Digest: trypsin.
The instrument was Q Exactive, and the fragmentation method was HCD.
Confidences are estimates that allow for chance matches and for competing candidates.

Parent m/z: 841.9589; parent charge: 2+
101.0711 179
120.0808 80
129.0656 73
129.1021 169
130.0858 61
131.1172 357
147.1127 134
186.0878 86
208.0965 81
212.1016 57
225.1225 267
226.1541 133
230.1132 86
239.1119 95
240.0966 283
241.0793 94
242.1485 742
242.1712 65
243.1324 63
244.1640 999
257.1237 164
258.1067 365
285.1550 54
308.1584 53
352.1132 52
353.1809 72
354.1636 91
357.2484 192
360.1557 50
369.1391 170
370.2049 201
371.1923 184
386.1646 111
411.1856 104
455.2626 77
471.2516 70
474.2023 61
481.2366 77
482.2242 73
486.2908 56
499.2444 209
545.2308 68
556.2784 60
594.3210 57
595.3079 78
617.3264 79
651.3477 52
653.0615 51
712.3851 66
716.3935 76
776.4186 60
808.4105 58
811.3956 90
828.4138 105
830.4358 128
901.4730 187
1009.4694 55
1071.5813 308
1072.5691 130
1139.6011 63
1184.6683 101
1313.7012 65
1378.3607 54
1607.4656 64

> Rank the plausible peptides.
IQQELGLANVMEIPK [0.99]

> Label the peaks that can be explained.
y1 +K	147.1127
y2 +P	244.1640
y3 +I	357.2484
y4 +E	486.2908
y5 +M	617.3264
y6 +V	716.3935
y7 +N	830.4358
y8 +A	901.4730
y10 +GL	1071.5813
y11 +L	1184.6683
y12 +E	1313.7012
b2 +IQ	242.1485
b3 +Q	370.2049
b4 +E	499.2444
y1-H2O	129.1021
y1-NH3	130.0858
y2-H2O	226.1541
y13-H2O++	712.3851
y14-H2O++	776.4186
b2-NH3	225.1225
b3-NH3	353.1809
b4-H2O	481.2366
b4-NH3	482.2242
b5-H2O	594.3210
b5-NH3	595.3079
b6-H2O	651.3477
a4	471.2516
AN internal	186.0878
QE-CO internal	230.1132
QE-H2O internal	240.0966
EL internal	243.1324
QQ internal	257.1237
QE internal	258.1067
ANV internal	285.1550
VME internal	360.1557
QEL internal	371.1923
QQE internal	386.1646
Imm-Q	101.0711

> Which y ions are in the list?
y1, y2, y3, y4, y5, y6, y7, y8, y10, y11 and y12.

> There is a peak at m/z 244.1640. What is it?
The peak at m/z 244.1640 belongs to y2, i.e. the last 2 residues (PK), charge 1+.

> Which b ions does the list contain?
b2, b3 and b4.

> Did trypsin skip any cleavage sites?
No.